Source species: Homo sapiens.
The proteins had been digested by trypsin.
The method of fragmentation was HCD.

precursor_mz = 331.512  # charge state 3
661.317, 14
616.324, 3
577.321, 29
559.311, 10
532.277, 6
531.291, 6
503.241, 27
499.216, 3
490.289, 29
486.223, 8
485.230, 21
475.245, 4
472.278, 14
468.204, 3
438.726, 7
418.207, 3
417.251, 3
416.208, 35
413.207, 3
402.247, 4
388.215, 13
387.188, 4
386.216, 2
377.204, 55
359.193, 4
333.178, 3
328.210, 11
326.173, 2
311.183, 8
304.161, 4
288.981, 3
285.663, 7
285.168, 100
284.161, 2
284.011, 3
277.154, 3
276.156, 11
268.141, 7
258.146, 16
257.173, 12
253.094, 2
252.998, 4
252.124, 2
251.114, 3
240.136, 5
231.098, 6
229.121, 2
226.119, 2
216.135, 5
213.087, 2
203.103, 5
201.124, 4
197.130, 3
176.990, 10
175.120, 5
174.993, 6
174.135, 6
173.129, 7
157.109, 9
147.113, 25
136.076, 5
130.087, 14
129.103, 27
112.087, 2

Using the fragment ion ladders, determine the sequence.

Charge 3+ and m/z 331.512 put the neutral mass of the precursor at 991.514 Da.

Here is the y series, read from the C-terminus and starting from water plus a proton (19.018):
y1 147.113: +128.095 = K
y2 276.156: +129.043 = E
y3 377.204: +101.048 = T
y4 490.289: +113.085 = L/I
y5 577.321: +87.032 = S
The last y ion falls 415.20 short of MH+, which corresponds to a gap, left open

b fragments, read from the N-terminus, starting with one proton (1.007):
b2 285.168: +284.161 = possibly Q + R (order not shown)
b3 416.208: +131.040 = M
b4 503.241: +87.033 = S
b5 616.324: +113.083 = L/I
The whole peptide (MH+ - H2O) lies 358.19 above the last b ion, matching a gap, left open

Partial sequence: {284.161}MSLTEK. Leu and Ile weigh the same, so both are written L.

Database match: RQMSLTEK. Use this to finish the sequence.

The gap of 284.161 is RQ, calculated 284.160.
Its calculated mass is 991.512 Da, and the precursor gives 991.514.

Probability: 99%
Peak identities:
immonium R-NH3: 112.087
y1-H2O: 129.103
y1-NH3: 130.087
y1: 147.113
internal SL-CO: 173.129
internal SL: 201.124
internal TE-CO: 203.103
internal TE-H2O: 213.087
internal TE: 231.098
b4^2: 252.124
a2: 257.173
y2-H2O: 258.146
b2-NH3: 268.141
y2: 276.156
b2: 285.168
b6^2: 359.193
y3: 377.204
a3: 388.215
b3: 416.208
y4-H2O: 472.278
a4: 475.245
b4-H2O: 485.230
y4: 490.289
b4: 503.241
y5-H2O: 559.311
y5: 577.321
b5: 616.324